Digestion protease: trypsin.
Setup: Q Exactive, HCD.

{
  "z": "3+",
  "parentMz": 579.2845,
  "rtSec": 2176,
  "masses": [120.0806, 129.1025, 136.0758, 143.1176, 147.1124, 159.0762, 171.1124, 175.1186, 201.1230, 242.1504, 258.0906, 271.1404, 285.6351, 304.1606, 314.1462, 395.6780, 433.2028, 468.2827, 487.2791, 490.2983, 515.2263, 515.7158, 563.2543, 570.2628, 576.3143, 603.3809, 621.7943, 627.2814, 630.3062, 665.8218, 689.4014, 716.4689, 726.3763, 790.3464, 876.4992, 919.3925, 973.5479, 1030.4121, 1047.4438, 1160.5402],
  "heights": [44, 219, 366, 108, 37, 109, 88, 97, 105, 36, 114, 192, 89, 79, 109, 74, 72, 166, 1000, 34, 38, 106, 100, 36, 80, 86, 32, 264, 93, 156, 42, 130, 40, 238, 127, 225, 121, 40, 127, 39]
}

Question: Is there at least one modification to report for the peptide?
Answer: Affirmative: a diglycine remnant of ubiquitin on K2.

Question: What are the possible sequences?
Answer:
1) YK(+114.04)AVLQEYGHEER (very strong, 99%)

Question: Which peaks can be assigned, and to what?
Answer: Imm-Y at 136.08, internal AV-CO at 143.12, internal AV at 171.11, y1 at 175.12, internal LQ at 242.15, y4²⁺ at 285.64, y2 at 304.16, y5²⁺ at 314.15, y6²⁺ at 395.68, y3 at 433.20, y8-H2O²⁺ at 515.23, y8-NH3²⁺ at 515.72, y4 at 570.26, b4 at 576.31, y10-NH3²⁺ at 621.79, y5 at 627.28, y10²⁺ at 630.31, y11²⁺ at 665.82, b5 at 689.40, y6 at 790.35, y7 at 919.39, y8-NH3 at 1030.41, y8 at 1047.44, y9 at 1160.54

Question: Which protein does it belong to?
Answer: E3 ubiquitin-protein ligase TRIM32 (Trim32, Q8CH72), residues 182 to 194.

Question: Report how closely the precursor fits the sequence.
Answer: Theoretical m/z = 579.2848, thus error = -0.5 ppm.

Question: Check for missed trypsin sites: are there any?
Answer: It has none.

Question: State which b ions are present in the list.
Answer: b4 and b5.